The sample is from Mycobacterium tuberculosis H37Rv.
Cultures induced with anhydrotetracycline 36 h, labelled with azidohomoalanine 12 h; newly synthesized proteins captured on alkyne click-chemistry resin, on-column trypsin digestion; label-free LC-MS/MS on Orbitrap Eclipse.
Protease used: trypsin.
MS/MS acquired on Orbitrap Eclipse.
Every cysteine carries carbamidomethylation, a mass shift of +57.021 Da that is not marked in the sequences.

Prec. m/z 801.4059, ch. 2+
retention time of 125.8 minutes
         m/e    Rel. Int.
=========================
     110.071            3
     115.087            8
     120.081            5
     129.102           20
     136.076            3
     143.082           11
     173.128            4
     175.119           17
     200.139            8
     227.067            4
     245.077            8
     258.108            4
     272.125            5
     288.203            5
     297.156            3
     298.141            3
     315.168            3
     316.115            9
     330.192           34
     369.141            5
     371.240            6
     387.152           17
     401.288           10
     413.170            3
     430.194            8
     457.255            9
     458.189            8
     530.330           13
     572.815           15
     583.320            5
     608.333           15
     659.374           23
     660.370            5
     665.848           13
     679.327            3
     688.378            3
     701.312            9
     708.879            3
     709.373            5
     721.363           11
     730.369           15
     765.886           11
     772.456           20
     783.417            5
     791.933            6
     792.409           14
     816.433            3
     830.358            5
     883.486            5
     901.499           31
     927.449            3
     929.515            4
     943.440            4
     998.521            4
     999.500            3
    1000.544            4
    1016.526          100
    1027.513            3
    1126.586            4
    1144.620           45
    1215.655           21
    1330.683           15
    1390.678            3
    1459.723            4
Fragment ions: a2 at 115.087, b2 at 143.082, y1 at 175.119, int AK at 200.139, int ED-H2O at 227.067, int ED at 245.077, b3 at 272.125, y2 at 288.203, int DAK at 315.168, int AED at 316.115, b4-H2O at 369.141, b4 at 387.152, y3 at 401.288, a5 at 430.194, b5 at 458.189, y4 at 530.330, y9++ at 572.815, y10++ at 608.333, y5 at 659.374, y11++ at 665.848, b7 at 701.312, y12-H2O++ at 721.363, y12++ at 730.369, y13++ at 765.886, y6 at 772.456, b8 at 830.358, y7-H2O at 883.486, y7 at 901.499, b9 at 943.440, y8-H2O at 998.521, y8-NH3 at 999.500, y8 at 1016.526, y9 at 1144.620, y10 at 1215.655, y11 at 1330.683, y12 at 1459.723
Best hit: AAEDAKDEIEELLR (very high)
Modified residues: none
Chemical formula: C67H112N18O27
Monoisotopic mass: 1600.7944 Da
Precursor mass error: +1.8 ppm
Explained intensity: 75%
Backbone bonds with an ion: 13 of 13
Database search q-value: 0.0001
Taxon: Mycobacterium tuberculosis